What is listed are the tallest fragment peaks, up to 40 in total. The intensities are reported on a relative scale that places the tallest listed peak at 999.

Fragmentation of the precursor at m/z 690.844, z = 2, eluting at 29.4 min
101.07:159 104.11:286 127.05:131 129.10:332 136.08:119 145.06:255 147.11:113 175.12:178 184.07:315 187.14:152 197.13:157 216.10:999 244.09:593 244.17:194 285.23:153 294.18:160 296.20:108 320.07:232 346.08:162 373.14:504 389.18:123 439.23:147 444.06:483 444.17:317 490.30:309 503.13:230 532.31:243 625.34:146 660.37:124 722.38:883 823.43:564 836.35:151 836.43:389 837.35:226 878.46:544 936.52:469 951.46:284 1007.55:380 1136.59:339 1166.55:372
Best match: LTSQDNPSVTYR
Confidence: 0.99
Modified residues: none | Chemical formula: C58H93N17O22 | Bonds covered: 7 of 11 | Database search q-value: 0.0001 | Source protein: RING-type domain-containing protein (A0A5K4FFL7) | Precursor neutral mass: 1379.673 Da
What each peak is:
imm. Q	101.07
imm. Y	136.08
y1	175.12
a2	187.14
b2-18	197.13
y3	439.23
y5	625.34
y6	722.38
y7	836.43
y8	951.46
y10	1166.55

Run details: Organism: Schistosoma mansoni. Sample details: material: esophageal fragment; time: adult, 45 days after mouse infection. Cleaved with trypsin.